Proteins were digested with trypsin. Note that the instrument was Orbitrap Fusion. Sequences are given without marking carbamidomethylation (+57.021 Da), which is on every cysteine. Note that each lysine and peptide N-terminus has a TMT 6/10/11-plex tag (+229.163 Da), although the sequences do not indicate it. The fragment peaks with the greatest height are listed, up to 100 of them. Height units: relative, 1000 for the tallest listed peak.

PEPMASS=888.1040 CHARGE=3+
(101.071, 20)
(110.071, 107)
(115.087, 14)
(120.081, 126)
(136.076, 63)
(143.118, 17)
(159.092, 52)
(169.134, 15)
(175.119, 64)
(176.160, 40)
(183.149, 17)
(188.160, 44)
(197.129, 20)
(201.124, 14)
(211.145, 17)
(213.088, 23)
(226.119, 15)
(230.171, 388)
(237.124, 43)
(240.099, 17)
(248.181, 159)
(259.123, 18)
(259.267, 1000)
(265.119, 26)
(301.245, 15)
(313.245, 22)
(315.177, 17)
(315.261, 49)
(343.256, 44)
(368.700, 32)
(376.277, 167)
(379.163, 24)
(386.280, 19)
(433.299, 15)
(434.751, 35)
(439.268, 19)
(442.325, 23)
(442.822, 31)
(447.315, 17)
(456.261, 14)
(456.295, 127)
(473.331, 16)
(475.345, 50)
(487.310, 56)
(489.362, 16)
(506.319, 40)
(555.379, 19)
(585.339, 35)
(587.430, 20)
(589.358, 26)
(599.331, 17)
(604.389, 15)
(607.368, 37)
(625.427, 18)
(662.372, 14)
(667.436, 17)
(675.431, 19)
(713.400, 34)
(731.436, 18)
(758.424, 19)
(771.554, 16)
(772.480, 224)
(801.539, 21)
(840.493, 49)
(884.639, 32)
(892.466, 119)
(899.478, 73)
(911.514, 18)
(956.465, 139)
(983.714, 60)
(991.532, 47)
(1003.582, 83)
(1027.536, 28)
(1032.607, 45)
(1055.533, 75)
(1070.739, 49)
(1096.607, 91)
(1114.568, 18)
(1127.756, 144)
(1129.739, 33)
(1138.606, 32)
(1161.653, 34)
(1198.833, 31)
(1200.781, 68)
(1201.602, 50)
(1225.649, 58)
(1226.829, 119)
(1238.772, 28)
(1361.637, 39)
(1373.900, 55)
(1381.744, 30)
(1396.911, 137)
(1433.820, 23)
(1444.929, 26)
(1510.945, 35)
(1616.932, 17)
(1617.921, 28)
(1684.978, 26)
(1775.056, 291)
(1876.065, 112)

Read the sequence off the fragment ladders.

At charge 3+, a precursor m/z of 888.1040 gives a neutral mass of 2661.290 Da.

y series, read from the C-terminus, starting from water plus a proton (19.018):
y1 175.119: +156.101 = R
y 456.295: +281.176 = an unread stretch
y 585.339: +129.044 = E
y 713.400: +128.061 = Q
y 899.478: +186.078 = W
y 1027.536: +128.058 = Q
y 1114.568: +87.032 = S
y 1201.602: +87.034 = S
y 1361.637: +160.035 = C(+57.02)
Mass difference, last y ion to MH+: 1300.66 = an unread stretch

b ladder as read from the N-terminus, with a proton (1.007) as the base:
b1 343.256: +342.249 = L/I with the terminal +229.16
b2 506.319: +163.063 = Y
b3 607.368: +101.049 = T
b 956.465: +349.097 = an unread stretch
b 1055.533: +99.068 = V

Across the two ladders, b 1055.533 to the complement of y 1361.637: 246.13 = maybe F + V; order not shown

These steps get as far as LYT<349.097>V<246.13>CSSQWQE<281.176>R, leaving the gaps open. Mass does not tell L from I, so L stands for either.

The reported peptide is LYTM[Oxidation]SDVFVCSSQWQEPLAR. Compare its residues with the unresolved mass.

M[Oxidation]SD accounts for the 349.097 gap (calc. 349.094).
FV accounts for the 246.13 gap (calc. 246.137).
PLA accounts for the 281.176 gap (calc. 281.174).
Total: 2661.277 Da calculated, 2661.290 Da from the precursor.

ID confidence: almost certain
Annotation: 175.119: y1, 456.295: y4, 585.339: y5, 713.400: y6, 899.478: y7, 1027.536: y8, 1114.568: y9, 1201.602: y10, 1361.637: y11, 343.256: b1, 506.319: b2, 607.368: b3, 956.465: b6, 1055.533: b7, 439.268: y4-NH3, 589.358: b3-H2O, 892.466: b6-CH4SO, 991.532: b7-CH4SO, 1138.606: b8-CH4SO, 315.261: a1, 101.071: imm. Q, 120.081: imm. F, 136.076: imm. Y, 159.092: imm. W, 230.171: tag ion